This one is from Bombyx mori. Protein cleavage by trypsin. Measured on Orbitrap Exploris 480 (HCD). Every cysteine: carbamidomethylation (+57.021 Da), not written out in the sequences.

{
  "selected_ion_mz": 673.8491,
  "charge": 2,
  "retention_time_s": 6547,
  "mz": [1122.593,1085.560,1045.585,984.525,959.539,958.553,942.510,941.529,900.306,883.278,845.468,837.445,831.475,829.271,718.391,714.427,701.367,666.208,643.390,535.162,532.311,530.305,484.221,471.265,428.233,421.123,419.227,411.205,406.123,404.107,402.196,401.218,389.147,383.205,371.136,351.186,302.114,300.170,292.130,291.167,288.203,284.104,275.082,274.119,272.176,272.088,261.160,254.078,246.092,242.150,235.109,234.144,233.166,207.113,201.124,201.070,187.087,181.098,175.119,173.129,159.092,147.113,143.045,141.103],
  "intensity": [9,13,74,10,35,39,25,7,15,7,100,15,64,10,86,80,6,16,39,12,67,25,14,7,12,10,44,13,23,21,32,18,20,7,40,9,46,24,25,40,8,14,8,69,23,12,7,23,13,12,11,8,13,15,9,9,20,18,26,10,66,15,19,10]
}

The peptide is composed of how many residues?
The peptide is 11 residues long.

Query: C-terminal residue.
Arginine (R).

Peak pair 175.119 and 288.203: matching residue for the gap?
Spacing 113.084 -> leucine or isoleucine (L/I), residue mass 113.084.

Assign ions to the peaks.
ion	m/z
y7+	845.468
y6+	714.427
y9+	1045.585
a2+	274.119
Imm-W	159.092
b2+	302.114
b3-H2O+	371.136
y8+	958.553
y5+	643.390
y1+	175.119
y4+	530.305
b3+	389.147
b4-H2O+	484.221
b2-H2O+	284.104
int LQ	242.150
int SL-CO	173.129
int SL	201.124
y2+	288.203
y8-NH3+	941.529
y8-NH3++	471.265

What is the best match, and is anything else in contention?
DWSLMALQNIR - 99%
Probably co-isolated: MNCMEYAYQLWLQGSK (3+), giving y1+ 147.113, y2+ 234.144, b2+ 246.092, y3+ 291.167, b3+ 406.123, y4+ 419.227, y5+ 532.311, b5+ 666.208, y6+ 718.391, b6+ 829.271, y7+ 831.475, b7+ 900.306, y8+ 959.539, y9+ 1122.593